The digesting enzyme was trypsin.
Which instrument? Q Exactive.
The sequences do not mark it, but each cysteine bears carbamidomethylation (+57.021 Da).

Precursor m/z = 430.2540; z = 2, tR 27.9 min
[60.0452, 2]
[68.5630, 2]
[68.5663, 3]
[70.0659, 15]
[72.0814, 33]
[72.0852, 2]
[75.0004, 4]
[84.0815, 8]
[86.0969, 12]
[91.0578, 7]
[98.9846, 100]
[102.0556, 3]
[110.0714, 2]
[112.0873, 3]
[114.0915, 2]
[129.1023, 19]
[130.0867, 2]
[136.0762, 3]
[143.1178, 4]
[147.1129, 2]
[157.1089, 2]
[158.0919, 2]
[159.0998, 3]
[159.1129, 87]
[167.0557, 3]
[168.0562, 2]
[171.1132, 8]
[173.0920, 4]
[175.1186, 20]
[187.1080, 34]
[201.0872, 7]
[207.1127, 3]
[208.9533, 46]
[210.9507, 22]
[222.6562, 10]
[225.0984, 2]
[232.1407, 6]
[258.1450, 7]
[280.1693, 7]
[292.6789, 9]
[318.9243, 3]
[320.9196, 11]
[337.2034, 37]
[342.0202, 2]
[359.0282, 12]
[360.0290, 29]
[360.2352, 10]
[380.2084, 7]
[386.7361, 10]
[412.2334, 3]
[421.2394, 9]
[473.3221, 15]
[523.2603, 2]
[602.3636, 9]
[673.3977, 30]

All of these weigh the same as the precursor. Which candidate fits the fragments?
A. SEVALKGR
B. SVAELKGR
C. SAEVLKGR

Answer B: SVAELKGR.

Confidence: very high, 99%
Fragment assignments: 175.1186 y1 | 232.1407 y2 | 360.2352 y3 | 473.3221 y4 | 602.3636 y5 | 673.3977 y6 | 337.2034 y6^2+ | 386.7361 y7^2+ | 187.1080 b2 | 258.1450 b3 | 157.1089 y1-18 | 158.0919 y1-17 | 292.6789 y5-18^2+ | 60.0452 a1 | 159.1129 a2 | 143.1178 int. VA-28 | 171.1132 int. VA | 173.0920 int. AE-28 | 201.0872 int. AE | 72.0814 imm. V | 84.0815 imm. K-17 | 86.0969 imm. L/I | 102.0556 imm. E | 112.0873 imm. R-17